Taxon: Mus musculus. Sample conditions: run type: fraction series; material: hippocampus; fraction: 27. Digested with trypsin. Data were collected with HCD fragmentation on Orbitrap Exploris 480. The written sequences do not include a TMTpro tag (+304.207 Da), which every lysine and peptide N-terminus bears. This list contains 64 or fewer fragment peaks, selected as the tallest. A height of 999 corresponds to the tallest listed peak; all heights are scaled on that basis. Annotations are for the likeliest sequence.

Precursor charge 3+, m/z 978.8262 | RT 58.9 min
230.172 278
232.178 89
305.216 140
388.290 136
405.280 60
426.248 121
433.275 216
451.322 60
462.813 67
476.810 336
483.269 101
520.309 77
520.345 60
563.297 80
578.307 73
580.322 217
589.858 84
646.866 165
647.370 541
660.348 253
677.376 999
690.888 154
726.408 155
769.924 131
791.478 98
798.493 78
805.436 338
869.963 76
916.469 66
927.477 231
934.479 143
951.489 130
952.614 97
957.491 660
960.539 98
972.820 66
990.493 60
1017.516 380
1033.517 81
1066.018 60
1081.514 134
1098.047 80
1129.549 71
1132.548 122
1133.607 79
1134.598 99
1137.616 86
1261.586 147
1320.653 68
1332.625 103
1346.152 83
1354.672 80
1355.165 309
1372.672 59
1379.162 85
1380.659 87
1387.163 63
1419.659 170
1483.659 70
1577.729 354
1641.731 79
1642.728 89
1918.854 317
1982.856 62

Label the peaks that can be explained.
mz,ion
426.248,y(4)
483.269,y(5)
580.322,y(6)
677.376,y(7)
805.436,y(8)
934.479,y(9)
1081.514,y(10)
1483.659,y(14)
1641.731,y(16)
1982.856,y(19)
433.275,b(1)
520.309,b(2)
952.614,b(3)
476.810,b(3)(2+)
589.858,b(5)(2+)
647.370,b(6)(2+)
690.888,b(7)(2+)
726.408,b(8)(2+)
769.924,b(9)(2+)
869.963,b(11)(2+)
927.477,b(12)(2+)
1129.549,b(15)(2+)
563.297,y(6)-NH3
660.348,y(7)-NH3
916.469,y(9)-H2O
1017.516,y(10)-CH4SO
1132.548,y(11)-CH4SO
1261.586,y(12)-CH4SO
1332.625,y(13)-CH4SO
1419.659,y(14)-CH4SO
1577.729,y(16)-CH4SO
1918.854,y(19)-CH4SO
405.280,a(1)
957.491,precursor-CH4SO(3+)
972.820,precursor-H2O(3+)
520.345,internal SK
305.216,tag ion
1642.728,y(16)+i

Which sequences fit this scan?
QSKPEDSASAEDM[Oxidation]EQPPGPGPR
How sure: 0.99

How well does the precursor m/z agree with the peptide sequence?
The error is +8.4 ppm, given a calculated m/z of 978.8180.

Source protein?
Gem-associated protein 5 (Gemin5, Q8BX17), residues 1313 to 1334.

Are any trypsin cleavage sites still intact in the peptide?
The peptide contains none.

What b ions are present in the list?
b1, b2, b3, b5, b6, b7, b8, b9, b11, b12 and b15.